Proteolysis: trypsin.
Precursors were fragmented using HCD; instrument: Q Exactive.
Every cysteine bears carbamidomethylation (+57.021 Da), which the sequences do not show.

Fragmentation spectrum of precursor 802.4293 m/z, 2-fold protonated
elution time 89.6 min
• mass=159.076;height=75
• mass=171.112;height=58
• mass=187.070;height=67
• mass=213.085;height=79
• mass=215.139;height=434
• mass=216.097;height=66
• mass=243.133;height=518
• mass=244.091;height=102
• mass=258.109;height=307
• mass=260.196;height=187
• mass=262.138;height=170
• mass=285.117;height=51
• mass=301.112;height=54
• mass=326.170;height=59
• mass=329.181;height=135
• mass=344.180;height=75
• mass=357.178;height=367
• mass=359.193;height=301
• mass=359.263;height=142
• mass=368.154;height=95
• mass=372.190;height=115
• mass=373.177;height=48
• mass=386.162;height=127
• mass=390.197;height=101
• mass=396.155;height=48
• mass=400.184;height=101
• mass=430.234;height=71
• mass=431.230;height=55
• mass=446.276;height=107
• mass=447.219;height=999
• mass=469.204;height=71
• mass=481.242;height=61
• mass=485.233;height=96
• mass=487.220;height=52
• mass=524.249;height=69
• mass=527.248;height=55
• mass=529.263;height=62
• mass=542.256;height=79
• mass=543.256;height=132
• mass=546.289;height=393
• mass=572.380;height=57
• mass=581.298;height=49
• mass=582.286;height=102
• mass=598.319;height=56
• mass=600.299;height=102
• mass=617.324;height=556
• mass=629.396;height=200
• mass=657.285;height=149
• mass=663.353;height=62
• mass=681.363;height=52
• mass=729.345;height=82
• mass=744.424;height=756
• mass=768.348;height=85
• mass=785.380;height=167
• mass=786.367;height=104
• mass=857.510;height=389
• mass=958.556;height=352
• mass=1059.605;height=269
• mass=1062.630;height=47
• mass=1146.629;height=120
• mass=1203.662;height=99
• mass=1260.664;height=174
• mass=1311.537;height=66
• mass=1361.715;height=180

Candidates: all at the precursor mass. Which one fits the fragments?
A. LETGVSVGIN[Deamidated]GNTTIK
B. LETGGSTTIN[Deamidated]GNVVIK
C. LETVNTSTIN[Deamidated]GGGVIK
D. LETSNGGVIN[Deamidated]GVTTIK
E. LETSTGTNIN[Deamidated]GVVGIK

Answer: B
How many b and y ions match? 8 for A, 15 for B, 8 for C, 7 for D and 7 for E.

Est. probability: 0.99
Assigned peaks:
  744.42 y7
  243.13 b2
  215.14 a2
  857.51 y8
  958.56 y9
  1059.61 y10
  629.40 y6
  260.20 y2
  1361.72 y14
  1260.66 y13
  359.26 y3
  386.16 internal-N[Deamidated]GNV
  1146.63 y11
  400.18 internal-IN[Deamidated]GN
  1203.66 y12
  729.35 b8-H2O
  159.08 internal-TG
  344.18 b3
  216.10 internal-TGG
  326.17 b3-H2O
  572.38 y5
  527.25 b6-H2O
  681.36 y14^2